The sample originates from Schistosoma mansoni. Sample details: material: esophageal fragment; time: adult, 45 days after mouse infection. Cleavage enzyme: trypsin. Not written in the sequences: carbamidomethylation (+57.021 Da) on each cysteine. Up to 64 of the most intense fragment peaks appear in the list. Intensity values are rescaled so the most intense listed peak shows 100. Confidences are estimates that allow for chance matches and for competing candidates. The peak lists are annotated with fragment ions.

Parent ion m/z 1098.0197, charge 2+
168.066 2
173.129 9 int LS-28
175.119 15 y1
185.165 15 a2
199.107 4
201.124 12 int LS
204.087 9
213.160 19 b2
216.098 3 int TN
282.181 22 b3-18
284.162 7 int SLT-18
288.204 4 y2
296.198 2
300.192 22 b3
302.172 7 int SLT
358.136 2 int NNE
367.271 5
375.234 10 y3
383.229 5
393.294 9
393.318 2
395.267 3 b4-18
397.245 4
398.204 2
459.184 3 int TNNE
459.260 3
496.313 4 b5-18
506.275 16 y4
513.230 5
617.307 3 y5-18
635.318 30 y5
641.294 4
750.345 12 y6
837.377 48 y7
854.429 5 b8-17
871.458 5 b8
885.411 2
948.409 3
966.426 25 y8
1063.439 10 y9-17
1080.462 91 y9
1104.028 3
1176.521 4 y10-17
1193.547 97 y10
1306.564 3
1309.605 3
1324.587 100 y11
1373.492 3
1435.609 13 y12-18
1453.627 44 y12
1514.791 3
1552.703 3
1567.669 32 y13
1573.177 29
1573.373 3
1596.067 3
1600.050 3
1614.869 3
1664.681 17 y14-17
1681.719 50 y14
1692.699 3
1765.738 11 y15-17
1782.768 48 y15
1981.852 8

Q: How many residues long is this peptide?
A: Length: 19 residues.

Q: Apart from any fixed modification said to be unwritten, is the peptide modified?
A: No, nothing to report.

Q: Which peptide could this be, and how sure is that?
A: VLSLTNNEMLNESDEMSIR [secure]

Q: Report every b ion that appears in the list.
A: b2, b3 and b8.